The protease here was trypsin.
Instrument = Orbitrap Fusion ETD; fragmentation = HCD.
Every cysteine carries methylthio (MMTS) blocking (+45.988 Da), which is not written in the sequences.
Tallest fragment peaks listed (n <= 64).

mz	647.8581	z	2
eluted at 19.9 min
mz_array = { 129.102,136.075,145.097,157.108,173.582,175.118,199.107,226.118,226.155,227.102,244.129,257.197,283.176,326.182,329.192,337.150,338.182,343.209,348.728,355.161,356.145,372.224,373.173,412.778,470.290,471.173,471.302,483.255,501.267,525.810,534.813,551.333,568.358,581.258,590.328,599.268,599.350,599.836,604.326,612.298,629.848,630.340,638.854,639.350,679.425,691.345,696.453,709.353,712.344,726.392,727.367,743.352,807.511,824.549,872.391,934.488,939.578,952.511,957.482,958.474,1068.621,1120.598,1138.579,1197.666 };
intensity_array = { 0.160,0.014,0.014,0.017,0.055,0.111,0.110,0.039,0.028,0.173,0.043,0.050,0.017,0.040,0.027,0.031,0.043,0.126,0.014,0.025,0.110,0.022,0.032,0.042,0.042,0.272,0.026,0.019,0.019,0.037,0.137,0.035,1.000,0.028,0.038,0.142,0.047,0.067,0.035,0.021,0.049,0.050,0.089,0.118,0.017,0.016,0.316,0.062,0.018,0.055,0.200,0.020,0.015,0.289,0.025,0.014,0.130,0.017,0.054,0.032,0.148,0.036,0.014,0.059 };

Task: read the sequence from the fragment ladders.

The precursor has m/z 647.8581 and charge 2+, which gives a neutral mass of 1293.702 Da.

Take water plus a proton (19.018) as the start and read the y series from the C-terminus:
y1 175.118: +156.100 = R
y3 343.209: +168.091 = a gap (could be A + P, in either order)
y4 471.302: +128.093 = K
y5 568.358: +97.056 = P
y6 696.453: +128.095 = K
y7 824.549: +128.096 = K
y8 939.578: +115.029 = D
y9 1068.621: +129.043 = E
y10 1197.666: +129.045 = E
End of the y ladder to MH+: 97.04 = P

b ladder, starting at 1.007 for a proton, read from the N-terminus:
b2 227.102: +226.095 = a gap (could be E + P, in either order)
b3 356.145: +129.043 = E
b4 471.173: +115.028 = D
b5 599.268: +128.095 = K
b6 727.367: +128.099 = K
b8 952.511: +225.144 = a gap (could be K + P, in either order)
b10 1120.598: +168.087 = a gap (could be A + P, in either order)
Spacing between the final b ion and MH+ minus water: 156.10 = R

Partial sequence: PEEDKKPK{168.087}R.

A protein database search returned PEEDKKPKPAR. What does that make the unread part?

PA weighs 168.090, for the gap of 168.087.
The whole peptide comes to 1293.704 Da, against 1293.702 measured.

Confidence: 0.99
Peak identities: y1-H2O at 157.108, y1 at 175.118, a2 at 199.107, KP internal at 226.155, b2 at 227.102, DK internal at 244.129, KK internal at 257.197, y3-NH3 at 326.182, y3 at 343.209, y6²⁺ at 348.728, EDK-H2O internal at 355.161, b3 at 356.145, DKK internal at 372.224, EDK internal at 373.173, y7²⁺ at 412.778, y8²⁺ at 470.290, b4 at 471.173, y4 at 471.302, EDKK internal at 501.267, y9-H2O²⁺ at 525.810, y9²⁺ at 534.813, y5-NH3 at 551.333, y5 at 568.358, b5-H2O at 581.258, y10-H2O²⁺ at 590.328, b5 at 599.268, precursor-H2O²⁺ at 638.854, precursor-NH3²⁺ at 639.350, y6-NH3 at 679.425, y6 at 696.453, b6-H2O at 709.353, b6 at 727.367, y7-NH3 at 807.511, y7 at 824.549, b8-H2O at 934.488, y8 at 939.578, b8 at 952.511, y9 at 1068.621, b10 at 1120.598, y10 at 1197.666